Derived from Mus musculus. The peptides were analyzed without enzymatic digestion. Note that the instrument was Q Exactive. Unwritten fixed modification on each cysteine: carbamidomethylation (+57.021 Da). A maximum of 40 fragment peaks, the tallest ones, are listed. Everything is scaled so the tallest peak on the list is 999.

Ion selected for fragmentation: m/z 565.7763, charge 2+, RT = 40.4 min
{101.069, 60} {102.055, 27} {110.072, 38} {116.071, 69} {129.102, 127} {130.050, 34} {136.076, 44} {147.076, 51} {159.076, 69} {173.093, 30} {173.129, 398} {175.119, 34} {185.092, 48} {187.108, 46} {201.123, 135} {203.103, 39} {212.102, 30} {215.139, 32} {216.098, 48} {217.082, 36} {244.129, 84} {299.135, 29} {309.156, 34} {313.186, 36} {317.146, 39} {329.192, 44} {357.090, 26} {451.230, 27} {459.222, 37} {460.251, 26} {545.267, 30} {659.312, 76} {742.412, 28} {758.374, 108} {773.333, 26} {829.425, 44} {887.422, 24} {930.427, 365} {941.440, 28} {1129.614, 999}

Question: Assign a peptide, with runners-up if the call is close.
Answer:
1) TVGDVNTDRPG (near certain)

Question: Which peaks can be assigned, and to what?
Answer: y2 = 173.093; y3 = 329.192; y5 = 545.267; y6 = 659.312; y7 = 758.374; y9 = 930.427; b2 = 201.123; b9-NH3 = 941.440; a2 = 173.129

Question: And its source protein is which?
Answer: Acyl-CoA-binding protein (Dbi, P31786), residues 36 to 46.

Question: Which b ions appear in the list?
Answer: b2.

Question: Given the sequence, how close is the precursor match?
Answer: Taking 565.7755 as the calculated m/z, the error equals +1.5 ppm.

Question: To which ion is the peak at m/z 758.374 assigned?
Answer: The peak at m/z 758.374 comes from y7, that is, the last 7 residues (VNTDRPG), charge 1+.